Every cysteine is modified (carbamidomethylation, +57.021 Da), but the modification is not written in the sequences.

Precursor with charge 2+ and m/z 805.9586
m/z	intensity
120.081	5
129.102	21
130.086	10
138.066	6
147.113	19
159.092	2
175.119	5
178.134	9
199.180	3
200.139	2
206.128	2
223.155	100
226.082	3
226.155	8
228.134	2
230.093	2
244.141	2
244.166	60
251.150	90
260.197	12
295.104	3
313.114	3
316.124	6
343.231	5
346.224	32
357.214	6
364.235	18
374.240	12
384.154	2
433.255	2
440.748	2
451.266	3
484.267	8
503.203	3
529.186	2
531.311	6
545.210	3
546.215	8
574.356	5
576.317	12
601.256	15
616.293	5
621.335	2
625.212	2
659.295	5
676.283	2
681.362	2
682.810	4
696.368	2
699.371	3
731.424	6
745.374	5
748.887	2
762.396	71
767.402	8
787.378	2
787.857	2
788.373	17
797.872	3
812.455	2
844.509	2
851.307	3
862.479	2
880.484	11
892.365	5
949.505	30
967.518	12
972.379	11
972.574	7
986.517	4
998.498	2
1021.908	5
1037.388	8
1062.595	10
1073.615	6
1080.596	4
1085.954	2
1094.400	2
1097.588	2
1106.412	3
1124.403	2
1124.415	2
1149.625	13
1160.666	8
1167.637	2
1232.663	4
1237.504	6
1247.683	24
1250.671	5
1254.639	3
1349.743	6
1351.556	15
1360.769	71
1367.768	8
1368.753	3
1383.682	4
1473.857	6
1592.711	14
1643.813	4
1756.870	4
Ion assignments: 147.113 is y_1 +K, 244.166 is y_2 +P, 343.231 is y_3 +V, 531.311 is y_5 +ST, 731.424 is y_7 +SL, 844.509 is y_8 +L, 972.574 is y_10 +GA, 1073.615 is y_11 +T, 1160.666 is y_12 +S, 1247.683 is y_13 +S, 1360.769 is y_14 +I, 1473.857 is y_15 +I, 251.150 is b_2 +HI, 364.235 is b_3 +I, 451.266 is b_4 +S, 696.368 is b_7 +STG, 767.402 is b_8 +A, 880.484 is b_9 +L, 440.748 is b_9^2+, 967.518 is b_10 +S, 484.267 is b_10^2+, 1080.596 is b_11 +L, 1167.637 is b_12 +S, 1367.768 is b_14 +TV, 129.102 is y_1-H2O, 130.086 is y_1-NH3, 226.155 is y_2-H2O, 346.224 is b_3-H2O, 433.255 is b_4-H2O, 621.335 is b_6-H2O, 862.479 is b_9-H2O, 949.505 is b_10-H2O, 1062.595 is b_11-H2O, 1149.625 is b_12-H2O, 1250.671 is b_13-H2O, 1349.743 is b_14-H2O, 223.155 is a_2
Peptide: HIISSTGALSLSTVPK
How sure: firm
Theoretical neutral mass: 1609.9039 Da | Mass error: -0.8 ppm | Share of listed intensity explained: 63% | Bond coverage: 15 of 15 | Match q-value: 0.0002 | Protein's organism: Nematostella vectensis | Precursor neutral mass: 1609.903 Da

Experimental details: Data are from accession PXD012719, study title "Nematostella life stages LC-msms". The sample was taken from Nematostella vectensis. Protease for the digest: trypsin. MS instrument: Q Exactive. Peaks come from MaxQuant's processed lists, in which most multiply charged fragments are given as 1+.